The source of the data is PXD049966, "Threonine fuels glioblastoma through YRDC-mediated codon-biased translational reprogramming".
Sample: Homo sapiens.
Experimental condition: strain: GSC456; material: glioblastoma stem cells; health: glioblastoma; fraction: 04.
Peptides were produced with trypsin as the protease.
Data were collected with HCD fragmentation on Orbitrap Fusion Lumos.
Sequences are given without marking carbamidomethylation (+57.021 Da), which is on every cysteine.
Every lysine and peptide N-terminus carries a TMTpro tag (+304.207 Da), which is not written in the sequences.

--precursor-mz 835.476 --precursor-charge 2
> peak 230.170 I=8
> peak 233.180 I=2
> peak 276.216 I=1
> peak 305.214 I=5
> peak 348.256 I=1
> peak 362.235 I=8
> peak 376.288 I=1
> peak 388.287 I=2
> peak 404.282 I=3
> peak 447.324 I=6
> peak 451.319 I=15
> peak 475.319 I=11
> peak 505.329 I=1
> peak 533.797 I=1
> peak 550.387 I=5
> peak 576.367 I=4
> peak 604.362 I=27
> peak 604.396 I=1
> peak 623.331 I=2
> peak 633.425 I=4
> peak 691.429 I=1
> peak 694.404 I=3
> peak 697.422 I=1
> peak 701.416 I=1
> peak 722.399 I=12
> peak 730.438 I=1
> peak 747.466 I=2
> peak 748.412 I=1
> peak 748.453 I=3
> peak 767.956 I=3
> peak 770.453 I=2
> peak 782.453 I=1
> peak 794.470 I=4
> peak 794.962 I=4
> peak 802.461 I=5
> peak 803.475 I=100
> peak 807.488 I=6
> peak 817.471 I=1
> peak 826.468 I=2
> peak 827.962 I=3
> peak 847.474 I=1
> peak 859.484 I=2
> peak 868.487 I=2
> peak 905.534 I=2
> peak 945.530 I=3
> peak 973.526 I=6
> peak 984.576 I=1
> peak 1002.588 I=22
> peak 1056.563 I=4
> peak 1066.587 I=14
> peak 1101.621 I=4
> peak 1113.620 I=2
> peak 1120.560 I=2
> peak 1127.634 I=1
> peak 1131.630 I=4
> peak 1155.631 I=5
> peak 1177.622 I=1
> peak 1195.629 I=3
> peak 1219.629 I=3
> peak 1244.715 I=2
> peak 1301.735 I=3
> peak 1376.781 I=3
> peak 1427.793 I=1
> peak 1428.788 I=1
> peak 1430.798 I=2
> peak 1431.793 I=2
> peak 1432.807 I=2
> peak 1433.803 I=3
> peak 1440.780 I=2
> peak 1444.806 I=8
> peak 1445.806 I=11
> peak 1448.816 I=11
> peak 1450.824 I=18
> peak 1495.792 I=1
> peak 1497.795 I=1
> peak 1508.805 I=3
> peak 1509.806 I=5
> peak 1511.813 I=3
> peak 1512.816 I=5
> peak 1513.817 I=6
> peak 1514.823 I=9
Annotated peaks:
ion	m/z
whole tag	305.214
b1	362.235
a2	447.324
y1	451.319
b2	475.319
y7²⁺	533.797
y2	550.387
a3	576.367
b3	604.362
y3-CH4SO	633.425
y3	697.422
b4	701.416
y4-CH4SO	747.466
b5	802.461
prec-CH4SO²⁺	803.475
prec-H2O²⁺	826.468
b6	859.484
y5	868.487
y6-CH4SO	905.534
a7	945.530
b7	973.526
y7-CH4SO	1002.588
b8-CH4SO	1056.563
y7	1066.587
b8	1120.560
y8-CH4SO	1131.630
b9-CH4SO	1155.631
y8-H2O	1177.622
y8	1195.629
b9	1219.629
y9-CH4SO	1244.715
Possible sequences:
  GIEPTGNM[+15.9949]VK (99%)
Backbone bonds with an ion: 9 of 9 | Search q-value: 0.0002 | Observed mass: 1668.937 Da